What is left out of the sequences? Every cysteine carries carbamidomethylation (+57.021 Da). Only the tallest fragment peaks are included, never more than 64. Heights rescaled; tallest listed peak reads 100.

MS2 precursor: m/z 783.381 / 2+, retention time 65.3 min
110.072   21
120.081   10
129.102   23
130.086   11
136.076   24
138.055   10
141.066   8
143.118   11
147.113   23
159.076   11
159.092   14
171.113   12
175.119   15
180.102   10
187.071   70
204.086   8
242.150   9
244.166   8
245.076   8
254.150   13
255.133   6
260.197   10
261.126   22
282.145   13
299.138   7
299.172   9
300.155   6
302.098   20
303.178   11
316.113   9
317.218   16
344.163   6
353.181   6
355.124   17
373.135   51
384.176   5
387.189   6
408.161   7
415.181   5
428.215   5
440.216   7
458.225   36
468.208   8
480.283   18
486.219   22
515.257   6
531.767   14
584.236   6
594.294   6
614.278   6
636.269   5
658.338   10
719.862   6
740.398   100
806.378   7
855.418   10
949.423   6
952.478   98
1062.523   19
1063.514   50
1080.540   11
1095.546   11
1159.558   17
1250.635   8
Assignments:
y1-H2O	129.102
y1-NH3	130.086
Y immonium	136.076
internal GI-CO	143.118
y1	147.113
a2	159.076
internal GI	171.113
b2	187.071
internal IQ	242.150
internal DE	245.076
y2	260.197
internal EGI-H2O	282.145
internal GIQ	299.172
internal EGI	300.155
internal DEG	302.098
b3	316.113
y3	317.218
b4-H2O	355.124
b4	373.135
internal DEGI	415.181
y7 2+	428.215
a5	458.225
b5-H2O	468.208
y4	480.283
b5	486.219
y9-H2O 2+	531.767
internal PYYGL	594.294
b6	614.278
internal PDPYY	636.269
y6	740.398
y7	855.418
y8	952.478
y9-H2O	1062.523
y9-NH3	1063.514
y9	1080.540
y11	1250.635
Sequence: ADEGIQPDPYYGLK
Probability correct: 99%
Other candidates: none close
Mods: none; Calculated mass: 1564.7409 Da; Bond coverage: 11 of 13; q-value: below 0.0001; Species: Homo sapiens; Precursor neutral mass: 1564.747 Da

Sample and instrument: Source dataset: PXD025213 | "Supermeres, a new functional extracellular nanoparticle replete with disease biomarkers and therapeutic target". The sample was obtained from Homo sapiens. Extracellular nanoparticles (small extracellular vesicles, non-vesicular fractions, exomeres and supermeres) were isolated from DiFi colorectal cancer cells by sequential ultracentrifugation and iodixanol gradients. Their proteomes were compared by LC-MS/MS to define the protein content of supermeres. Proteins were proteolysed with trypsin. Fragmentation was carried out by HCD, with Q Exactive Plus as the instrument.